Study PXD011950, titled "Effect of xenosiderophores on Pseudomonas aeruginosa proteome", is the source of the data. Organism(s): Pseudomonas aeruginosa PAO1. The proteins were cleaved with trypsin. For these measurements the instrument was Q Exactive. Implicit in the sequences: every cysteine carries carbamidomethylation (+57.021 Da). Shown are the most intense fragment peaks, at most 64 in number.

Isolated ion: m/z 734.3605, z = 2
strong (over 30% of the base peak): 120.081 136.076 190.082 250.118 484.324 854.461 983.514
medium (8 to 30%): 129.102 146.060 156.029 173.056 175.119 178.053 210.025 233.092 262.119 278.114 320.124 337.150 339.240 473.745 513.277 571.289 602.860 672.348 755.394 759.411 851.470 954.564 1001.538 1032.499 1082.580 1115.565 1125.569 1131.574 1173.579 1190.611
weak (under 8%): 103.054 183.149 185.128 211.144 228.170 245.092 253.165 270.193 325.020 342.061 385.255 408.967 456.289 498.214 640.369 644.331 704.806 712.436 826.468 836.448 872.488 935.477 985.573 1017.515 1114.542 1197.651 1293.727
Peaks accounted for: y2 +NG 190.08, y3 +F 337.15, y11 1190.61, b2 +NY 278.11, b9 1032.50, b10 +V 1131.57, y2-NH3 173.06, y3-NH3 320.12, y11-NH3 1173.58, b10-NH3 1114.54, a2 250.12, internal PLK 339.24, internal PLKSVD 640.37, immonium F 120.08, immonium Y 136.08
Interpretation: NYPLKSVDDVFNG
Posterior probability: 90%
Calculated monoisotopic mass: 1466.7042 Da | Bond coverage: 4 of 12 | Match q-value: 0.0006 | Observed mass: 1466.706 Da | Residues the ladder does not order: N1-Y2, P3-D9, N12-G13